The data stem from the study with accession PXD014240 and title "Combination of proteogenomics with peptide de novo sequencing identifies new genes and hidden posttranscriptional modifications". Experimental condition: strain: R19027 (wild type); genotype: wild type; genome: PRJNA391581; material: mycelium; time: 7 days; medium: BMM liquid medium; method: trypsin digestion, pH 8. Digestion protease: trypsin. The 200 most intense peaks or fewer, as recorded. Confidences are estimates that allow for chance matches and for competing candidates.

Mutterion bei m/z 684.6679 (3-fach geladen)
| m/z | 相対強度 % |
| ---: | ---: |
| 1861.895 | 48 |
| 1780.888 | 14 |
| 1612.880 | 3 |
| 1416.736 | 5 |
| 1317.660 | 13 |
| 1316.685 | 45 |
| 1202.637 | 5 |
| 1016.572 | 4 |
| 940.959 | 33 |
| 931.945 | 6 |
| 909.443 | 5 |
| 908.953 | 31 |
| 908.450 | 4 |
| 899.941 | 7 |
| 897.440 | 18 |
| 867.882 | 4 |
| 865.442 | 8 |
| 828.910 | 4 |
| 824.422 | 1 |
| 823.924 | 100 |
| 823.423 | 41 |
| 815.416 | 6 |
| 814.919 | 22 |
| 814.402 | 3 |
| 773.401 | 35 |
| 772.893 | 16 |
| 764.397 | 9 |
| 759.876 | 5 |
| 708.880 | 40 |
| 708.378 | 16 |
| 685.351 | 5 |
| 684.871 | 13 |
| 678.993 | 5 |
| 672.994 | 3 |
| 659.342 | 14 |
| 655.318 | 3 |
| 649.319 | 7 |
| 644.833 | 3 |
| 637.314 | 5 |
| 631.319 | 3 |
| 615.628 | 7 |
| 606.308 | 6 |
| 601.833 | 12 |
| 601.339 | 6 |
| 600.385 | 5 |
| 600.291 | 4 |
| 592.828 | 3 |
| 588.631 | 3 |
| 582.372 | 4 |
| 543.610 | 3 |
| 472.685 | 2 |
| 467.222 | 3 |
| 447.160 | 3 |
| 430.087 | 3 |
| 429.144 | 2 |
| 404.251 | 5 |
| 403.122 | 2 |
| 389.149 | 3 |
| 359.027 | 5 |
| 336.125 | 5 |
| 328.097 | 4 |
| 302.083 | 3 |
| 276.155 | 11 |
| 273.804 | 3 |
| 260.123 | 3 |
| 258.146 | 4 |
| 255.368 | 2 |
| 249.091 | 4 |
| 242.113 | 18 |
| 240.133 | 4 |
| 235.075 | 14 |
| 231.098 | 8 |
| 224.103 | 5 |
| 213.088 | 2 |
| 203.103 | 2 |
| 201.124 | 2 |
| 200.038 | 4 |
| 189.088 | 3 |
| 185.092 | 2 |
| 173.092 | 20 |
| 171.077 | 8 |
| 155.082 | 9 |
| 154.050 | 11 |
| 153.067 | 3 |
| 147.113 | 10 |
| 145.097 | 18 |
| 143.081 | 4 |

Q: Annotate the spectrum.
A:
147.113  y1 +K
276.155  y2 +E
404.251  y3 +K
601.339  y10²⁺
1316.685  y11 +D
708.378  y12²⁺ +V
772.893  y13²⁺ +E
823.423  y14²⁺ +T
173.092  b2 +AT
260.123  b3 +S
258.146  y2-H2O
814.919  y14-NH3²⁺
1861.895  y16-H2O
931.945  y16-NH3²⁺
155.082  b2-H2O
242.113  b3-H2O
389.149  b4-H2O
145.097  a2
678.993  p-NH3³⁺
815.416  y14-NH3²⁺ isotope

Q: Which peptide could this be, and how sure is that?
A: ATSM[+15.9949]TEVDENTTRPVKEK 99%

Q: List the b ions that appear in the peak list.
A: b2 and b3.

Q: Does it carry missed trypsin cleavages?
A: 1 (after K16).

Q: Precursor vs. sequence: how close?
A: The expected m/z is 684.6686, making the error -1.1 ppm.

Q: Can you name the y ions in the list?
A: y1, y2, y3, y10, y11, y12, y13 and y14.